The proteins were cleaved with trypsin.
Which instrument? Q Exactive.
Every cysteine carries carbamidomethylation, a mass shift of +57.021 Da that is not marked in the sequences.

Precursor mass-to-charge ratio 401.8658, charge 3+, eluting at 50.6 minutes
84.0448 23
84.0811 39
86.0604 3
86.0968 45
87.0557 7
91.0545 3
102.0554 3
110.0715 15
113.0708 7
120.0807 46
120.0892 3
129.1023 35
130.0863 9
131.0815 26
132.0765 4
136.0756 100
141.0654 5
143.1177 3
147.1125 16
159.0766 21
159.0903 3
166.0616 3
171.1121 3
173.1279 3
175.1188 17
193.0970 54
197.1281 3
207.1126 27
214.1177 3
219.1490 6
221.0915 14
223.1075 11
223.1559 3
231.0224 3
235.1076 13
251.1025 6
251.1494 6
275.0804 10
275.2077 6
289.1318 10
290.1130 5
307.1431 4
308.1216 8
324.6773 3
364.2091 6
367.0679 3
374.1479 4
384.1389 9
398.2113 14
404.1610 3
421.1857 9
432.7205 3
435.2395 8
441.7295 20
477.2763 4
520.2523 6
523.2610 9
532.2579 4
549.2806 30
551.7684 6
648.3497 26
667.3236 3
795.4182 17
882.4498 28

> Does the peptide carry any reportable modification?
Negative.

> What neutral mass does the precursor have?
It comes to 1202.576 Da, via (m/z − 1.00728) × 3.

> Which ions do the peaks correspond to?
y1 (147.1125), y2 (275.2077), y3 (435.2395), y4 (549.2806), y5 (648.3497), y5^2 (324.6773), y6 (795.4182), y6^2 (398.2113), y7 (882.4498), y7^2 (441.7295), y8^2 (523.2610), y9^2 (551.7684), b2 (159.0766), y1-18 (129.1023), y1-17 (130.0863), y4-17 (532.2579), y7-18^2 (432.7205), b2-18 (141.0654), a2 (131.0815), int. GY-28 (193.0970), int. SF-28 (207.1126), int. VN (214.1177), int. GY (221.0915), int. YS-28 (223.1075), int. SF (235.1076), int. YS (251.1025), int. NC (275.0804), int. CK (289.1318), int. GYS-18 (290.1130), int. GYS (308.1216), int. VNC (374.1479), K-17 immonium (84.0811), N immonium (87.0557), F immonium (120.0807), Y immonium (136.0756)

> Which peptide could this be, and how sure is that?
#1 TGYSFVNCKK | 0.99